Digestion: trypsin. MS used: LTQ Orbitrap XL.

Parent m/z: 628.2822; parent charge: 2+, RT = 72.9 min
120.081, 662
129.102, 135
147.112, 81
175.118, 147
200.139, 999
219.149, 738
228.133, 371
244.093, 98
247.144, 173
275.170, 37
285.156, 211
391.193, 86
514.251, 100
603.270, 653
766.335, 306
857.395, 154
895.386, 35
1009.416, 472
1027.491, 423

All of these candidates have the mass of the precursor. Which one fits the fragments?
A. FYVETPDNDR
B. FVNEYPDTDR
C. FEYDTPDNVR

Pick B, FVNEYPDTDR. Counting the matched b and y ions gives 1 for A, 7 for B and 1 for C.

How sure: 99%
Identified fragments:
  175.118 y1
  391.193 y3
  603.270 y5
  766.335 y6
  895.386 y7
  1009.416 y8
  247.144 b2
  219.149 a2
  244.093 internal-NE
  120.081 imm(F)
Probable second peptide in the scan: NIGIC(cam)AHVDAGK, charge 2, m/z 627.82; its peaks: y1 147.112, b2 228.133, y3 275.170, b3 285.156, y8 857.395, y10 1027.491